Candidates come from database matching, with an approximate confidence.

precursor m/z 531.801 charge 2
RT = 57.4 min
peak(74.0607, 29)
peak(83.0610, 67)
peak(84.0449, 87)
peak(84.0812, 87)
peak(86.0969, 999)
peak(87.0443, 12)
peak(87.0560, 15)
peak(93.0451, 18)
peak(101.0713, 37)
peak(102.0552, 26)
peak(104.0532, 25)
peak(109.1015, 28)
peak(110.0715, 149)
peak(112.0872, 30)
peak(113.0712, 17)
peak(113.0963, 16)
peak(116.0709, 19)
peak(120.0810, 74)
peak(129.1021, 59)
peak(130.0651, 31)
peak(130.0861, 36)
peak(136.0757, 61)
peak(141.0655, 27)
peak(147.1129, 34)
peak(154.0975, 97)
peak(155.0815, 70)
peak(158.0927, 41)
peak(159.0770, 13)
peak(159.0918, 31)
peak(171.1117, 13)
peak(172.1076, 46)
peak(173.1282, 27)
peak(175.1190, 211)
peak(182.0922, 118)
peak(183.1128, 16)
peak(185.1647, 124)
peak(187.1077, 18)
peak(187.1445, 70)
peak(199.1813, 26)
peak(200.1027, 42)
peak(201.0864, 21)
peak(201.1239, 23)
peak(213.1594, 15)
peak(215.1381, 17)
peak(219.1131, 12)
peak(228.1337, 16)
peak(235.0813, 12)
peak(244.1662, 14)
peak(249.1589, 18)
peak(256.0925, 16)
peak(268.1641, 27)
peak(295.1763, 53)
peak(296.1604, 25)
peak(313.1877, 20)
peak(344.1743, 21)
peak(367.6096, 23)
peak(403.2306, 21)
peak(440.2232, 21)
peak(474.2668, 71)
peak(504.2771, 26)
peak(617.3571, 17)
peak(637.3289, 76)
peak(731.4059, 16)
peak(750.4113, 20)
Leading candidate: QALLYAIDR
Confidence: 0.70
Other possibilities: QALLYALDR - 0.30
The I/L forms fit the peaks equally well.
Precursor neutral mass: 1061.587 Da
Identified fragments, taking the likeliest candidate: 175.12 y_1 | 403.23 y_3 | 474.27 y_4 | 637.33 y_5 | 750.41 y_6 | 200.10 b_2 | 313.19 b_3 | 158.09 y_1-NH3 | 182.09 b_2-H2O | 295.18 b_3-H2O | 296.16 b_3-NH3 | 101.07 a_1 | 172.11 a_2 | 84.04 Imm-Q-NH3 | 86.10 Imm-L/I | 112.09 Imm-R-NH3 | 136.08 Imm-Y

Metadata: Sample: Priestia megaterium NBRC 15308 = ATCC 14581. Sample details: strain: NBRC 15308 (ATCC 14581). Digest: trypsin. The instrument was Q Exactive.